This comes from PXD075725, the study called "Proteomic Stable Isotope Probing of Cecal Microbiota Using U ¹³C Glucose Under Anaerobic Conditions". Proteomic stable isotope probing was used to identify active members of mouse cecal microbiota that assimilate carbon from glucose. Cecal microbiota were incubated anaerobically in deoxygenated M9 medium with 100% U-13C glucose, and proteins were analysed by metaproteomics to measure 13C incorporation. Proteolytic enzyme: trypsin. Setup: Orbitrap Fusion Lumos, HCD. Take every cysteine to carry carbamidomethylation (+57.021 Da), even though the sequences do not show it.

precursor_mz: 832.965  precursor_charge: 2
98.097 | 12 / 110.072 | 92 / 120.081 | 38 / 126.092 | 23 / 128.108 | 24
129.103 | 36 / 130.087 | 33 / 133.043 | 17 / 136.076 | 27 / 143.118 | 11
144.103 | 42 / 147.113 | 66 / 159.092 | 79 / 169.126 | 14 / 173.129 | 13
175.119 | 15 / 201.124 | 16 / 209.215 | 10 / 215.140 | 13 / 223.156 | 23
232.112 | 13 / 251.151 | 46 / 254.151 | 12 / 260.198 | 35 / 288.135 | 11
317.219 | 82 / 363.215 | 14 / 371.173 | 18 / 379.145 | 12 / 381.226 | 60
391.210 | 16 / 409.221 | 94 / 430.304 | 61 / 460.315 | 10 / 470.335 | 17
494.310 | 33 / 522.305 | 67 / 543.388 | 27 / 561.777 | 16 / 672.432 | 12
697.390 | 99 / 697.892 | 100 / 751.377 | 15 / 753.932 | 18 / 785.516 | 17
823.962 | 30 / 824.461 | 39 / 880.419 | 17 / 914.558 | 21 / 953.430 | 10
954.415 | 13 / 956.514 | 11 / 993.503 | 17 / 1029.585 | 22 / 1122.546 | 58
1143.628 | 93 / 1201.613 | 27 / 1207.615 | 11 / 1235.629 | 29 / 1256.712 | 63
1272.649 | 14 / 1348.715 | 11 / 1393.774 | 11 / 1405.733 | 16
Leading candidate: GTLHLNDELEILGIK [0.99]
Modified residues: none | Chemical formula: C74H125N19O24 | Calculated mass: 1663.9145 Da | Backbone bonds with an ion: 13 of 14 | Observed mass: 1663.915 Da
Matched peaks:
98.097 | 12 ? / 110.072 | 92 imm H / 120.081 | 38 ? / 126.092 | 23 ? / 128.108 | 24 ?
129.103 | 36 y1-H2O / 130.087 | 33 y1-NH3 / 133.043 | 17 ? / 136.076 | 27 ? / 143.118 | 11 ?
144.103 | 42 ? / 147.113 | 66 y1 / 159.092 | 79 ? / 169.126 | 14 ? / 173.129 | 13 ?
175.119 | 15 ? / 201.124 | 16 ? / 209.215 | 10 ? / 215.140 | 13 internal TL / 223.156 | 23 internal LH-CO
232.112 | 13 ? / 251.151 | 46 internal LH / 254.151 | 12 b3-H2O / 260.198 | 35 y2 / 288.135 | 11 ?
317.219 | 82 y3 / 363.215 | 14 ? / 371.173 | 18 ? / 379.145 | 12 ? / 381.226 | 60 a4
391.210 | 16 b4-H2O / 409.221 | 94 b4 / 430.304 | 61 y4 / 460.315 | 10 ? / 470.335 | 17 ?
494.310 | 33 a5 / 522.305 | 67 b5 / 543.388 | 27 y5 / 561.777 | 16 b10 2+ / 672.432 | 12 y6
697.390 | 99 y12 2+ / 697.892 | 100 y12 2+ 13C / 751.377 | 15 b7 / 753.932 | 18 y13 2+ / 785.516 | 17 y7
823.962 | 30 parent-H2O 2+ / 824.461 | 39 parent-NH3 2+ / 880.419 | 17 b8 / 914.558 | 21 y8 / 953.430 | 10 ?
954.415 | 13 ? / 956.514 | 11 ? / 993.503 | 17 b9 / 1029.585 | 22 y9 / 1122.546 | 58 b10
1143.628 | 93 y10 / 1201.613 | 27 ? / 1207.615 | 11 ? / 1235.629 | 29 b11 / 1256.712 | 63 y11
1272.649 | 14 ? / 1348.715 | 11 b12 / 1393.774 | 11 y12 / 1405.733 | 16 b13